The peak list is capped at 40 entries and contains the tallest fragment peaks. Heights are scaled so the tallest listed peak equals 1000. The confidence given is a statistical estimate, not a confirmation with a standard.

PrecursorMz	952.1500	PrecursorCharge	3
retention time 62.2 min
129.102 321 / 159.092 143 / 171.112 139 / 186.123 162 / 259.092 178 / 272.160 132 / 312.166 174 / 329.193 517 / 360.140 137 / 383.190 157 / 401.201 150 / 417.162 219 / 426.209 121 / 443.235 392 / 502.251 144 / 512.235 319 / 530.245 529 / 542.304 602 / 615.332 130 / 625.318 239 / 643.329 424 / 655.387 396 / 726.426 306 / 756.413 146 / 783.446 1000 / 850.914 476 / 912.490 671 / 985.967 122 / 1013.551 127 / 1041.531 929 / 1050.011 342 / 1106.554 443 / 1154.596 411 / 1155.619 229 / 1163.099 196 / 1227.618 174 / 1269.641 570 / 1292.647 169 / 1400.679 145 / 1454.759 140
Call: IGTEEIIKEEEEGKDIEEGAIVNPGR
P(correct): 0.99
PTMs: none; Elemental formula: C121H200N32O47; Cleavages seen: 19 of 25; Protein: Receptor-type tyrosine-protein phosphatase zeta (PTPRZ1, P23471); Protein's organism: Homo sapiens; Residues whose order the peaks leave open: I1-G2, G13-K14, P24-R26
Matched peaks:
129.102 321 [none] / 159.092 143 [none] / 171.112 139 [b2] / 186.123 162 [internal GK] / 259.092 178 [internal EE] / 272.160 132 [b3] / 312.166 174 [y3-17] / 329.193 517 [y3] / 360.140 137 [internal TEE] / 383.190 157 [b4-18] / 401.201 150 [b4] / 417.162 219 [internal GTEE] / 426.209 121 [y4-17] / 443.235 392 [y4] / 502.251 144 [a5] / 512.235 319 [b5-18] / 530.245 529 [b5] / 542.304 602 [y5] / 615.332 130 [a6] / 625.318 239 [b6-18] / 643.329 424 [b6] / 655.387 396 [y6] / 726.426 306 [y7] / 756.413 146 [b7] / 783.446 1000 [y8] / 850.914 476 [b15^2] / 912.490 671 [y9] / 985.967 122 [y18^2] / 1013.551 127 [b9] / 1041.531 929 [y10] / 1050.011 342 [y19^2] / 1106.554 443 [y20^2] / 1154.596 411 [none] / 1155.619 229 [none] / 1163.099 196 [y21^2] / 1227.618 174 [y22^2] / 1269.641 570 [y12] / 1292.647 169 [none] / 1400.679 145 [b12] / 1454.759 140 [y14]

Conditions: Organism of origin: Homo sapiens. Recorded for this sample: clinical group: histologically normal; time: adult; material: spinal cord; extract: basic reversed-phase peptide fractionation; method: basic reversed-phase fractionation, LTQ Orbitrap Elite; fraction: 19. Fragmentation mode: HCD.